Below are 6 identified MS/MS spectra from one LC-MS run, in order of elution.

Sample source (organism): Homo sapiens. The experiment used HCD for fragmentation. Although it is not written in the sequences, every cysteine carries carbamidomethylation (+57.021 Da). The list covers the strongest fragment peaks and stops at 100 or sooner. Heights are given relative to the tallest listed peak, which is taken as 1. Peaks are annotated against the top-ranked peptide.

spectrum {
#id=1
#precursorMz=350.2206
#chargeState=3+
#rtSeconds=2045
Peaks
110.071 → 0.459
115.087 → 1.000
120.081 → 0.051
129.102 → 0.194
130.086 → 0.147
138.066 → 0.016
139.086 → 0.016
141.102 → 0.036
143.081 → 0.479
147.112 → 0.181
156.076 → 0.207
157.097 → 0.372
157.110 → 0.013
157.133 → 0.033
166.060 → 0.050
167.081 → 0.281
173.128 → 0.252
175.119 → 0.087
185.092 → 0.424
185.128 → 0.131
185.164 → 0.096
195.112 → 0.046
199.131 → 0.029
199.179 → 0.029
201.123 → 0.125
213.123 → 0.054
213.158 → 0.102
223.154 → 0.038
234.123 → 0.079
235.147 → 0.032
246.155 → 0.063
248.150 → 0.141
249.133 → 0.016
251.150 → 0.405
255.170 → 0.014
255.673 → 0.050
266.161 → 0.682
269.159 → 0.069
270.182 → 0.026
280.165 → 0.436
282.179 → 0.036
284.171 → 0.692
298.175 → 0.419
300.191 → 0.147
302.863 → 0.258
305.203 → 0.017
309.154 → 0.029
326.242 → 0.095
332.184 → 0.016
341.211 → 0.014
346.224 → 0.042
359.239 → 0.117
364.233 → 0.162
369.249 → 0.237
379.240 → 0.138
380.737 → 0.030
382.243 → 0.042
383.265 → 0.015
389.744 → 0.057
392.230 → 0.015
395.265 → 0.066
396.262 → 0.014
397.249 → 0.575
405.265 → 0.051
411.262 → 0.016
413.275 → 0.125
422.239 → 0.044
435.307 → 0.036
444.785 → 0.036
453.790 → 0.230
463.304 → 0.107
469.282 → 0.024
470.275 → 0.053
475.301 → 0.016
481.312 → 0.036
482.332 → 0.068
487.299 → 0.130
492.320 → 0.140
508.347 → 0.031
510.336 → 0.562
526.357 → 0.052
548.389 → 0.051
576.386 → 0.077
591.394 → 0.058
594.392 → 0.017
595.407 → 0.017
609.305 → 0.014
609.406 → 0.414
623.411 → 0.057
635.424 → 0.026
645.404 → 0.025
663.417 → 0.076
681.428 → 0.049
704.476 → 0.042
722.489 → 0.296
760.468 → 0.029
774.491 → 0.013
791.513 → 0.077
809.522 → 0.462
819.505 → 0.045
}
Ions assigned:
110.071	immonium H
115.087	a2
129.102	y1-H2O
130.086	y1-NH3
143.081	b2
147.112	y1
157.097	internal PS-CO
167.081	internal PS-H2O
173.128	internal SL-CO
185.092	internal PS
185.164	internal LV-CO
199.131	y3++
201.123	internal SL
213.158	internal LV
223.154	internal IH-CO
251.150	internal IH
255.673	y4++
266.161	y2-H2O
280.165	internal PSL-H2O
282.179	internal SLV-H2O
284.171	y2
298.175	internal PSL
300.191	internal SLV
302.863	y8+++
309.154	b4-H2O
326.242	internal LVL
364.233	internal LIH
396.262	y7-H2O++
405.265	y7++
413.275	internal SLVL
422.239	b5-H2O
444.785	y8-H2O++
453.790	y8++
463.304	internal VLIH
510.336	y4
609.406	y5
623.411	internal PSLVLI
722.489	y6
791.513	y7-H2O
809.522	y7
Proposed peptides:
#1 AAPSLVLIHK (confident, 99%)
Explained intensity: 73% | Measured neutral mass: 1047.640 Da

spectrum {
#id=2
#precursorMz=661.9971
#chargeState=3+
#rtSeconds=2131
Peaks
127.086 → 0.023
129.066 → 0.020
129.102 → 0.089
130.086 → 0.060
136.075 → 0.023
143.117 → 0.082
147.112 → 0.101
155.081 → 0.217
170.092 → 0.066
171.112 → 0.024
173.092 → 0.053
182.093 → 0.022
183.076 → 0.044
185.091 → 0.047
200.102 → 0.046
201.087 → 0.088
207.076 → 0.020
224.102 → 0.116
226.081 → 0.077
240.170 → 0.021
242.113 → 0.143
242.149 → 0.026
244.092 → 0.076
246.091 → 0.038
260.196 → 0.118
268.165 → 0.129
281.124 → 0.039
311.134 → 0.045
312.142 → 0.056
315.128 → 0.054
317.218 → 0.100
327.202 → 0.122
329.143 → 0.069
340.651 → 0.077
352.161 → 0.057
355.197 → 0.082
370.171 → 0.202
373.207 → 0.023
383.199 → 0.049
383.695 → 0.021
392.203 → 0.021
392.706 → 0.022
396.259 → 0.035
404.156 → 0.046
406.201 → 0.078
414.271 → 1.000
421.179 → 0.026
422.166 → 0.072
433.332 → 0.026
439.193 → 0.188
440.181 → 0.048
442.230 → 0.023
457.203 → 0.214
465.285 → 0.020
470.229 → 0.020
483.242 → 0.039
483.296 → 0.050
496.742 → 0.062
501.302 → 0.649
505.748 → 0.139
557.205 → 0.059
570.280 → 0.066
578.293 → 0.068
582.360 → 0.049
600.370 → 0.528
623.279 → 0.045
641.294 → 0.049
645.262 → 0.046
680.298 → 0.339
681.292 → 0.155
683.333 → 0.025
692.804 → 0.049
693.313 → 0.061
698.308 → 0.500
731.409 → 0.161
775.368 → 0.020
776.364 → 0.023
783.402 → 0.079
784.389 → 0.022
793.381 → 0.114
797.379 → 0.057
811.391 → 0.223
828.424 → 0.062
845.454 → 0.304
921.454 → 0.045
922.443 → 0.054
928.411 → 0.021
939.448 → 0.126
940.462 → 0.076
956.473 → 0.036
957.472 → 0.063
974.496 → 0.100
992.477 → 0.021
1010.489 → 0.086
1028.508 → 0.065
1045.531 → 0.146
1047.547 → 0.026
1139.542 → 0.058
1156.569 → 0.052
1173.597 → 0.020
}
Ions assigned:
127.086	a2
129.102	y1-H2O
130.086	y1-NH3
143.117	internal GI-CO
147.112	y1
155.081	b2
171.112	internal GI
173.092	internal AE-CO
183.076	internal AE-H2O
185.091	internal SP
200.102	internal QA
201.087	internal AE
224.102	b3-H2O
226.081	internal EN-H2O
242.113	b3
242.149	y5-H2O++
244.092	internal EN
246.091	internal NM
260.196	y2
268.165	internal PGL
311.134	internal QAE-H2O
315.128	internal AEN
317.218	y3
329.143	internal QAE
352.161	b4-H2O
355.197	internal PSGI
370.171	b4
396.259	y4-H2O
414.271	y4
439.193	b5-H2O
440.181	b5-NH3
442.230	internal IQAE
457.203	b5
483.296	y5-H2O
501.302	y5
578.293	y11-H2O++
582.360	y6-H2O
600.370	y6
623.279	b7-H2O
680.298	b8-H2O
698.308	b8
731.409	y7
783.402	a9
793.381	b9-H2O
811.391	b9
828.424	y8-NH3
845.454	y8
939.448	b10
957.472	y9-NH3
974.496	y9
992.477	b11-H2O
1010.489	b11
1028.508	y10-NH3
1045.531	y10
1156.569	y11-NH3
1173.597	y11
Proposed peptides:
#1 PGSQSPSGIQAENMVSPGLK (confident, 99%)
Explained intensity: 78% | Measured neutral mass: 1982.969 Da

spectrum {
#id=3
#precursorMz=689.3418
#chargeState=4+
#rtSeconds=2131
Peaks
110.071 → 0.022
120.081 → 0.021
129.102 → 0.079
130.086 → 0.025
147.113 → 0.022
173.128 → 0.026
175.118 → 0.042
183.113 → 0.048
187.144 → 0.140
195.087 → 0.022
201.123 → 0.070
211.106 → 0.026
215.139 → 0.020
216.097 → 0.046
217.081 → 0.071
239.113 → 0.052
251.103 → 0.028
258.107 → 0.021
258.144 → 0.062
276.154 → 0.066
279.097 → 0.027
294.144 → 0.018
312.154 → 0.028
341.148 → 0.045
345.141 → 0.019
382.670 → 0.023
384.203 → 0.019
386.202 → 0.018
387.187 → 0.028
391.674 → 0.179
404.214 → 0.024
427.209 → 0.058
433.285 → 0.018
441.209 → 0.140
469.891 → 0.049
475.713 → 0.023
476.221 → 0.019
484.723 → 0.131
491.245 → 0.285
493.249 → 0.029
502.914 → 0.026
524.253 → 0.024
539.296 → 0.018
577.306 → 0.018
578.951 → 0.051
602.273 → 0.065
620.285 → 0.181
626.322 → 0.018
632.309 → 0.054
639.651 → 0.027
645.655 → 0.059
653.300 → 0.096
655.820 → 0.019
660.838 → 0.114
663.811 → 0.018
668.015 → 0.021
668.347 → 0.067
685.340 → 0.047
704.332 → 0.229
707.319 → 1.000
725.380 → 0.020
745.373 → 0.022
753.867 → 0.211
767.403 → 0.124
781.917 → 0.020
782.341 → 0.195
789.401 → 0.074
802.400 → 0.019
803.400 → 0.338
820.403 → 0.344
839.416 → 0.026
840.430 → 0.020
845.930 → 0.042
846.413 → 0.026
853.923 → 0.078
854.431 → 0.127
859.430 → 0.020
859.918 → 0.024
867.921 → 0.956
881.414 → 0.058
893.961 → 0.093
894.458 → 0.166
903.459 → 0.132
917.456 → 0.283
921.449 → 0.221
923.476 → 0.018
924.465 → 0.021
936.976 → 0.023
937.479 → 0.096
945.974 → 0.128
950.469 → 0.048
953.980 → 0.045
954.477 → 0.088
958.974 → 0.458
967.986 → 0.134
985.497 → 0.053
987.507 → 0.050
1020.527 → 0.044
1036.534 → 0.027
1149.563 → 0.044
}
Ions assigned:
110.071	immonium H
129.102	y1-H2O
130.086	y1-NH3
147.113	y1
173.128	internal VT-CO
183.113	internal VT-H2O
187.144	internal TI-CO
201.123	internal VT
215.139	internal TI
216.097	internal SQ
217.081	internal SE
239.113	b2
258.107	internal QE
258.144	y2-H2O
276.154	y2
345.141	internal ESQ
382.670	b6-H2O++
386.202	y3-H2O
387.187	y3-NH3
391.674	b6++
404.214	y3
441.209	b7++
469.891	b12+++
484.723	b8++
491.245	y4
502.914	b13+++
524.253	b4
539.296	internal PARDV
578.951	b15+++
602.273	y5-H2O
620.285	y5
645.655	b17+++
653.300	b5
704.332	b12++
707.319	y6
753.867	b13++
782.341	b6
802.400	y7-H2O
803.400	b14++
820.403	y7
839.416	y22+++
867.921	b15++
881.414	b7
893.961	y16++
894.458	y16++ isotope
917.456	b16++
921.449	y8
937.479	y17++
958.974	b17-H2O++
967.986	b17++
1020.527	y9
1149.563	y10
Proposed peptides:
#1 THREEEVSPARDVVEVTISESQEK (confident, 99%)
Explained intensity: 78% | Measured neutral mass: 2753.338 Da

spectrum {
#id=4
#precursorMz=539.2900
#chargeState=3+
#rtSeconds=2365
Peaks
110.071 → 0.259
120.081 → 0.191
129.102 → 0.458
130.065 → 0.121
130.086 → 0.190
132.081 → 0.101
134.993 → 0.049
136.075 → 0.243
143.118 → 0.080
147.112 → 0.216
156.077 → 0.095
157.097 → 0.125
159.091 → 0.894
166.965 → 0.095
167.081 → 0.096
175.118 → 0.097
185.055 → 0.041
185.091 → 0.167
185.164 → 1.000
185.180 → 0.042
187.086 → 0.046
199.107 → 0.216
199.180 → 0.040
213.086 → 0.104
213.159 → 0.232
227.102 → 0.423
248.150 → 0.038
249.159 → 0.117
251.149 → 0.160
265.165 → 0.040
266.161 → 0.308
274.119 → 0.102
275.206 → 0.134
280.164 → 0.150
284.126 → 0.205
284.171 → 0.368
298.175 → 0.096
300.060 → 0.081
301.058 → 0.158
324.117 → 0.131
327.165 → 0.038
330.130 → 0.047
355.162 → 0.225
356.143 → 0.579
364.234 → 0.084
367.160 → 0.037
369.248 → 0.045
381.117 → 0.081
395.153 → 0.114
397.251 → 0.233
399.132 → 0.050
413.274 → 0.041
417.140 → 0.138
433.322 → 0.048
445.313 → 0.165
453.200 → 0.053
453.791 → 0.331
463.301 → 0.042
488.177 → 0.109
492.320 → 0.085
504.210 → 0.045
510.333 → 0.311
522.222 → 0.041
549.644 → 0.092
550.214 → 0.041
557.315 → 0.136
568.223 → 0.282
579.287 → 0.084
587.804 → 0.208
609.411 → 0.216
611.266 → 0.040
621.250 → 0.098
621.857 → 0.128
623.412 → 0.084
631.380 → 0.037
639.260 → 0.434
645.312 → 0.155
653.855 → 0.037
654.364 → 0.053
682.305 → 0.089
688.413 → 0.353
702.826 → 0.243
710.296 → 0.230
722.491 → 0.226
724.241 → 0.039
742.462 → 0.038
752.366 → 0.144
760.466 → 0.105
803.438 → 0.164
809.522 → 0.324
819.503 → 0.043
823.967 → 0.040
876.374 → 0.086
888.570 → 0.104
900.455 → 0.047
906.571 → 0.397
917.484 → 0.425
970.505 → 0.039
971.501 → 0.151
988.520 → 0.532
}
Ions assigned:
110.071	immonium H
129.102	y1-H2O
130.086	y1-NH3
147.112	y1
199.107	a2
227.102	b2
266.161	y2-H2O
280.164	internal PSL-H2O
284.171	y2
298.175	internal PSL
327.165	internal AAPS
355.162	internal PDAA
356.143	b3
364.234	internal LIH
397.251	y3
413.274	internal SLVL
453.200	b4
453.791	y8++
463.301	internal VLIH
510.333	y4
550.214	b5-H2O
568.223	b5
609.411	y5
611.266	a6
621.250	b6-H2O
621.857	y12-H2O++
623.412	internal PSLVLI
639.260	b6
682.305	a7
710.296	b7
722.491	y6
809.522	y7
876.374	b9-H2O
888.570	y8-H2O
906.571	y8
Proposed peptides:
#1 PEEPDAAPSLVLIHK (probable, 90%)
Explained intensity: 45% | Measured neutral mass: 1614.848 Da

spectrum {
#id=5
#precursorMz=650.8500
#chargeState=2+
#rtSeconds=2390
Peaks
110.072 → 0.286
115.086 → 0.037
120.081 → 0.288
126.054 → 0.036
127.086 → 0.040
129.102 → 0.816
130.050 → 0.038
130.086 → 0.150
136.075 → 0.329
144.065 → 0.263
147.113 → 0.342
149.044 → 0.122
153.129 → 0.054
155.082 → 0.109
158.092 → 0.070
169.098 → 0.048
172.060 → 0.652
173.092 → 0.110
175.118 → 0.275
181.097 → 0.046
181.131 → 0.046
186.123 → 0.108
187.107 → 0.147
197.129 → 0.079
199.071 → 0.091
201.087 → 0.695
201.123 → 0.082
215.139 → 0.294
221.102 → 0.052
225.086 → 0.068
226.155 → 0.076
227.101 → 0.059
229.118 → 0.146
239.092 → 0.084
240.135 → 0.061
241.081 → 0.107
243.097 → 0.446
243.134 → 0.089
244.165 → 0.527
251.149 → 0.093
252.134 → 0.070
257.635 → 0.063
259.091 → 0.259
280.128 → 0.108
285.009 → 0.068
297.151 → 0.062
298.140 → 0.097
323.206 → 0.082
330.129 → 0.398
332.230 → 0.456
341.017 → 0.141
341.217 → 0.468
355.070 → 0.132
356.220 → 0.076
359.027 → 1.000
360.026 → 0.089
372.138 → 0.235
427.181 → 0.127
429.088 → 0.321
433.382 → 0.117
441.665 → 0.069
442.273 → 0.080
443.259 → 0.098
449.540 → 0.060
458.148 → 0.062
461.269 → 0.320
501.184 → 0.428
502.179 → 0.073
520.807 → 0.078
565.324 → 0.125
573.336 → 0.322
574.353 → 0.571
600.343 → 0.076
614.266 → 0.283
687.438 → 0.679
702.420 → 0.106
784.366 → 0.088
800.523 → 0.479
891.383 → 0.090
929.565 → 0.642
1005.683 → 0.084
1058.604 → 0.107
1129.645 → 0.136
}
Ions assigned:
129.102	y1-H2O
130.086	y1-NH3
144.065	a1
147.113	y1
172.060	b1
225.086	b2-H2O
243.097	b2
330.129	internal AEE
332.230	y3
356.220	internal ELL
372.138	b3
443.259	y4-H2O
461.269	y4
501.184	b4
520.807	y9-H2O++
565.324	y10++
574.353	y5
614.266	b5
687.438	y6
800.523	y7
929.565	y8
1058.604	y9
1129.645	y10
Proposed peptides:
#1 [Acetyl]-EAEELLLEGKK (confident, 99%)
Explained intensity: 46% | Measured neutral mass: 1299.685 Da

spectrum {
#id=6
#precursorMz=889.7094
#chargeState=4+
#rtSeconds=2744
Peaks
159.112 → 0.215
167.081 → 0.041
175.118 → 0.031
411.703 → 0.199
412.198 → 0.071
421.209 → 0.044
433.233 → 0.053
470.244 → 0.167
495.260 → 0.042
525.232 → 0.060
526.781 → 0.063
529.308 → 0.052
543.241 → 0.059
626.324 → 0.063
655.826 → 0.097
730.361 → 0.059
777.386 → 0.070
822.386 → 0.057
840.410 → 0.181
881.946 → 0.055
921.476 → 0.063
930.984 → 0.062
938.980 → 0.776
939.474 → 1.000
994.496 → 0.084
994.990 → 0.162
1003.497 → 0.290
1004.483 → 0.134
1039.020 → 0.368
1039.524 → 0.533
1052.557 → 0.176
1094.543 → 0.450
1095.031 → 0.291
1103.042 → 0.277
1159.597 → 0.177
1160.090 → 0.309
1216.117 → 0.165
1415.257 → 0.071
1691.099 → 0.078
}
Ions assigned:
159.112	a2
175.118	y1
495.260	b6-H2O
529.308	y5
543.241	internal PSAASE
626.324	y16+++
655.826	y11++
881.946	y15-NH3++
938.980	y16++
939.474	y16++ isotope
994.496	y17-H2O++
994.990	y17-NH3++
1003.497	y17++
1039.020	y18++
1039.524	y18++ isotope
1094.543	y19-NH3++
1103.042	y19++
1159.597	y20++
1160.090	y20++ isotope
1216.117	y21++
Proposed peptides:
#1 SVPSAASEPTVVLLQAEPQLLDTHREEEVSPAR (probable, 90%)
Explained intensity: 73% | Measured neutral mass: 3554.808 Da